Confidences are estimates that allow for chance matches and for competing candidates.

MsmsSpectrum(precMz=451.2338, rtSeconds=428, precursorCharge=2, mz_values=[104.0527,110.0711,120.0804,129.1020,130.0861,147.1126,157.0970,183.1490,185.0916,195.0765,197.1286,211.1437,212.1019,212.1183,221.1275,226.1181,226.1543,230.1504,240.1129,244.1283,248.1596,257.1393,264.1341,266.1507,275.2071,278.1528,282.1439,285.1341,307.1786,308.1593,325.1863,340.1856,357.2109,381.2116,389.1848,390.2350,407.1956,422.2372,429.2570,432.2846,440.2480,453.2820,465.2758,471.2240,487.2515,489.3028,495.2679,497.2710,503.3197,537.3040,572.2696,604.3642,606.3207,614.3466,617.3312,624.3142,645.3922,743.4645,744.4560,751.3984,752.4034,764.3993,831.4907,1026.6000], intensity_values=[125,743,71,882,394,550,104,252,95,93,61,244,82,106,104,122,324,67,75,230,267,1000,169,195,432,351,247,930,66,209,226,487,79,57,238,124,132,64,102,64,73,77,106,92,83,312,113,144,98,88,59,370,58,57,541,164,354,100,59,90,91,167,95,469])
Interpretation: HFPIEMK
How sure: 99%
Mods: none | Calculated mass: 900.4528 Da | Mass error: +0.3 ppm | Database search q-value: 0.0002
Peak assignments: Imm-M (104.0527), Imm-H (110.0711), Imm-F (120.0804), y1-H2O (129.1020), y1-NH3 (130.0861), y1 (147.1126), a2 (257.1393), y2 (278.1528), b2 (285.1341), int. PIE (340.1856), y3-H2O (389.1848), y3 (407.1956), int. PIEM (471.2240), int. FPIE (487.2515), b4 (495.2679), y5 (617.3312), b5 (624.3142), y6 (764.3993)

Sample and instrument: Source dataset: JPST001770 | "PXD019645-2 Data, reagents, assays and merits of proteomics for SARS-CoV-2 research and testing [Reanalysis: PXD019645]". Digestion enzyme: trypsin. Source instrument: Orbitrap Fusion Lumos.